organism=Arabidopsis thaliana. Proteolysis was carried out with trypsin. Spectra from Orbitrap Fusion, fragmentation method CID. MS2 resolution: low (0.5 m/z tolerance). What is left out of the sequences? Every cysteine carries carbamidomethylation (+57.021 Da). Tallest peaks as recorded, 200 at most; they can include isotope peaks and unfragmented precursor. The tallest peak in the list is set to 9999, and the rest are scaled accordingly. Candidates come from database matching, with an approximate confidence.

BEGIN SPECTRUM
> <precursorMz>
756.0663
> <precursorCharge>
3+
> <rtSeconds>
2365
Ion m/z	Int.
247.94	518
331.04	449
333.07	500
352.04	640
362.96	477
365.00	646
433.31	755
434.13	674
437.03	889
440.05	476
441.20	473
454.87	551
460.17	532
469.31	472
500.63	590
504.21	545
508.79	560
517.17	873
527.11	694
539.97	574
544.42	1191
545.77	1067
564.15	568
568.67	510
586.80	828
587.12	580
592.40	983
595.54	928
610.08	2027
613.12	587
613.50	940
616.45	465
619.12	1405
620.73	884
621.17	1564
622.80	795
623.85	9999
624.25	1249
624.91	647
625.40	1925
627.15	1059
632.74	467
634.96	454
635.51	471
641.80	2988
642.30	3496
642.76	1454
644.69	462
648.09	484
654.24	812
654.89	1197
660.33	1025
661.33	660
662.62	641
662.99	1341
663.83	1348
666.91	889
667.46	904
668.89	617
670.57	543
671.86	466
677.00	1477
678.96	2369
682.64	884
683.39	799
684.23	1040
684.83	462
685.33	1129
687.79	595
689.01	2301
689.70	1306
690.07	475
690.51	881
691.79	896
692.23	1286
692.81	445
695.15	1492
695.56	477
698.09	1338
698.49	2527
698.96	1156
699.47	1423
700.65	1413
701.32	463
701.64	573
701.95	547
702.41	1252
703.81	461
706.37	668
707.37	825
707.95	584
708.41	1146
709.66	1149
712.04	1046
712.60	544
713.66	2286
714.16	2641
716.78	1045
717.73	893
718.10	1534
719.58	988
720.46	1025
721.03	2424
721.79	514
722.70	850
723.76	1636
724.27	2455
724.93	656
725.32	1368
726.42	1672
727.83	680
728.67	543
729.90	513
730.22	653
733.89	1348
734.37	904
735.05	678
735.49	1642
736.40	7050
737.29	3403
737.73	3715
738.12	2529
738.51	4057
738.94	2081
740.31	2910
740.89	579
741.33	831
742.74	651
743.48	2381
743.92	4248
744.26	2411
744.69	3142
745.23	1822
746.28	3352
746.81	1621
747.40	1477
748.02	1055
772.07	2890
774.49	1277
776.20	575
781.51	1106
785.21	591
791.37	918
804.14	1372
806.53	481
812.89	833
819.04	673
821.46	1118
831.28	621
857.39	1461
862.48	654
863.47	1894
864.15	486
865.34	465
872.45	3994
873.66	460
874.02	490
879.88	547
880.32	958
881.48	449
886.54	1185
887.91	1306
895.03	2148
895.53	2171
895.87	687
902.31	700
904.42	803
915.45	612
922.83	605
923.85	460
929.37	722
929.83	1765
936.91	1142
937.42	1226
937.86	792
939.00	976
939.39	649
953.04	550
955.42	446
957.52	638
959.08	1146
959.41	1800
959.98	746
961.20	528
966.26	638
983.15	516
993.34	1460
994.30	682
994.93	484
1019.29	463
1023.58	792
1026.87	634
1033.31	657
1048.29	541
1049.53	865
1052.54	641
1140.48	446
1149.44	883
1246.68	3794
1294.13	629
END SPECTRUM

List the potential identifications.
YGKEFVAAASELKPDSGVNRK
Estimated confidence: very strong
Other contenders: none found

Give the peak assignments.
625.40  b5
660.33  y6
698.09  b13 2+
724.27  b6
736.40  y14 2+
746.28  b14 2+
772.07  y15 2+
804.14  b15 2+
821.46  y16 2+
872.45  y8
895.03  y17 2+
937.42  b9
959.41  y18 2+

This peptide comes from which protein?
Regulator of Vps4 activity in the MVB pathway protein (ISTL1, F4HUX0), residues 133 to 153 (shared; other genes: 4).

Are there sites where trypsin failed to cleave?
Missed sites: 2, after K3 and R20.

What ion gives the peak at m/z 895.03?
The ion observed at m/z 895.03 is y17 2+. It represents the last 17 residues (FVAAASELKPDSGVNRK), charge 2+.

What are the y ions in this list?
y6, y8, y14, y15, y16, y17 and y18.